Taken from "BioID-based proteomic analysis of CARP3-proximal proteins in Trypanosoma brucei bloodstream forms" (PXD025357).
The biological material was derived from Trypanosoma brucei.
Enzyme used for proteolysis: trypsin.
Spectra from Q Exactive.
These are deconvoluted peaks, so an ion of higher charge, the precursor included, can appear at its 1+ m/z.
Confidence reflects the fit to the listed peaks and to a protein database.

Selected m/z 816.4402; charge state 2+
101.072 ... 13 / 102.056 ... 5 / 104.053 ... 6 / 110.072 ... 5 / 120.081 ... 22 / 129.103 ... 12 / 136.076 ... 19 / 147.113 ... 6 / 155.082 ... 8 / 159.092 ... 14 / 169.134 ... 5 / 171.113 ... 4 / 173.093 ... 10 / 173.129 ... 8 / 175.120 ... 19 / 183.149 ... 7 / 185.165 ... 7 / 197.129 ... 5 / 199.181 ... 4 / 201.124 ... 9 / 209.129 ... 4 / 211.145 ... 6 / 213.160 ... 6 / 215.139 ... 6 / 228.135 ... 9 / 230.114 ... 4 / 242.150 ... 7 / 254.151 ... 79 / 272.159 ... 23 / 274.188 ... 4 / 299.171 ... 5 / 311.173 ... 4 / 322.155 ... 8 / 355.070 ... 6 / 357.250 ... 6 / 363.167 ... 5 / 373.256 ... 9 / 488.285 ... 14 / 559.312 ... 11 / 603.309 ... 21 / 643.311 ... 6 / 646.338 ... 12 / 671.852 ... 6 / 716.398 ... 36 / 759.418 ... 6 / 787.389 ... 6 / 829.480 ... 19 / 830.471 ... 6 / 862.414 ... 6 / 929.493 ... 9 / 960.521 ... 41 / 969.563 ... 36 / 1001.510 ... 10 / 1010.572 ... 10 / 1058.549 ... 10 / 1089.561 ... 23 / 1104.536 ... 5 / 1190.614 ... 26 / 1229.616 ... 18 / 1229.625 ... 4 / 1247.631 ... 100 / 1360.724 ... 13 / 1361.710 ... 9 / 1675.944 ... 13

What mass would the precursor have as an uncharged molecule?
1630.866 Da, obtained as 2 × (m/z − 1.00728).

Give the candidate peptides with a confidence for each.
1) ATVLGTEMLLDDVVR | near certain, 99%

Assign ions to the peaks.
1247.631 is y11, 254.151 is b3-H2O, 960.521 is y8, 716.398 is y6, 1190.614 is y10, 1089.561 is y9, 272.159 is b3, 603.309 is y5, 175.120 is y1, 829.480 is y7, 1229.616 is y11-H2O, 488.285 is y4, 1360.724 is y12, 173.093 is b2, 373.256 is y3, 201.124 is int TV, 155.082 is b2-H2O, 173.129 is int TV-CO, 185.165 is int VL-CO, 104.053 is imm. M, 213.160 is int VL, 671.852 is y12-H2O++, 102.056 is imm. E, 171.113 is int LG, 274.188 is y2

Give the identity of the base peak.
It is y11 at m/z 1247.631: the last 11 residues (GTEMLLDDVVR), charge 1+.

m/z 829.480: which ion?
Ion: y7. m/z: 829.480. Corresponds to the last 7 residues (LLDDVVR), charge 1+.